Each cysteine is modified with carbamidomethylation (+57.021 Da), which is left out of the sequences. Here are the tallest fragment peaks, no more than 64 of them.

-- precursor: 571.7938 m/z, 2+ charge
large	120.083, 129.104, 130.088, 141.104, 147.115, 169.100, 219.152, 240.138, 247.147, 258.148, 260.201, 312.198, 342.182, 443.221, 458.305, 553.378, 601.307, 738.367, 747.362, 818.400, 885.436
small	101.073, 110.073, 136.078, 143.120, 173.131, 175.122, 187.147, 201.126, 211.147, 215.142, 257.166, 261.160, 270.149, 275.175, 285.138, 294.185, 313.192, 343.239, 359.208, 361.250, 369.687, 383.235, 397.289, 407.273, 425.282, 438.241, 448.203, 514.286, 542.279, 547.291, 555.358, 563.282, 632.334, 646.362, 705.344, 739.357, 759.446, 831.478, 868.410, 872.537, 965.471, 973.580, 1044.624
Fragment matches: 101.073: imm(Q) | 110.073: imm(H) | 120.083: imm(F) | 129.104: y1-18 | 130.088: y1-17 | 136.078: imm(Y) | 147.115: y1 | 240.138: b3-18 | 257.166: y2-18 | 258.148: b3 | 275.175: y2 | 369.687: y5^2 | 438.241: y3 | 443.221: y6^2 | 448.203: internal-FHY | 514.286: a5 | 542.279: b5 | 563.282: parent-17^2 | 601.307: y4 | 705.344: b6 | 738.367: y5 | 868.410: b7 | 885.436: y6
Call: GSIFHYYQK [firm, 99%]
Molecular formula: C55H75N13O14; Explained intensity: 40%; Bond coverage: 6 of 8; Measured neutral mass: 1141.573 Da; Stretches of unproven order: G1-I3

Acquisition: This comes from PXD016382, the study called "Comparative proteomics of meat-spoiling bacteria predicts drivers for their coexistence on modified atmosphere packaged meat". Proteins were proteolysed with trypsin. Instrument: Q Exactive HF-X, HCD.